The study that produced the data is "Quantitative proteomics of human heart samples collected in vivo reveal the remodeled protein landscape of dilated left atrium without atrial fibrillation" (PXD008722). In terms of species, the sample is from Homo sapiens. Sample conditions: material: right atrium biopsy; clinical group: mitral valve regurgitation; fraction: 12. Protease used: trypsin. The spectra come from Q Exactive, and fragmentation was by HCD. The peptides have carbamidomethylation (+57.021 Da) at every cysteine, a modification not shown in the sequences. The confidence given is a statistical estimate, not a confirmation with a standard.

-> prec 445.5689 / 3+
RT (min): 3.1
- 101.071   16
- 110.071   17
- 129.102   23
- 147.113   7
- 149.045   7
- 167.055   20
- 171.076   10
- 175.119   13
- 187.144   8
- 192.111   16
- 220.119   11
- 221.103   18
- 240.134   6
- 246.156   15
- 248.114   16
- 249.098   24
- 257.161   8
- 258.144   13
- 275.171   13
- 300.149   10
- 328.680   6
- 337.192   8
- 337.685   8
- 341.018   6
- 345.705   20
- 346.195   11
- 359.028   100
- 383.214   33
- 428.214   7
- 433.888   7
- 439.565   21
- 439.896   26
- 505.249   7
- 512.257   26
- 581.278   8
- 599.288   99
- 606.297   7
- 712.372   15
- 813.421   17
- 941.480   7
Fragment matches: 175.12 = y1 +R | 246.16 = y2 +A | 383.21 = y3 +H | 192.11 = y3^2+ | 512.26 = y4 +E | 599.29 = y5 +S | 300.15 = y5^2+ | 712.37 = y6 +L | 813.42 = y7 +T | 941.48 = y8 +Q | 581.28 = y5-H2O | 248.11 = b2-H2O | 249.10 = b2-NH3 | 505.25 = b4-NH3 | 606.30 = b5-NH3 | 101.07 = a1 | 439.57 = parent-H2O^3+ | 439.90 = parent-NH3^3+ | 257.16 = internal-KQ | 110.07 = Imm-H
Proposed peptide: QHKQTLSEHAR
Estimated confidence: firm, 99%
Formula: C55H91N21O18 | Calculated monoisotopic mass: 1333.6851 Da | Explained intensity: 56% | Bonds covered: 8 of 10 | Source protein: Atypical kinase COQ8A, mitochondrial (COQ8A, Q8NI60) | Residues: 192-202 | Protein's organism: Homo sapiens | Observed mass: 1333.685 Da | Order taken from the database: Q1-K3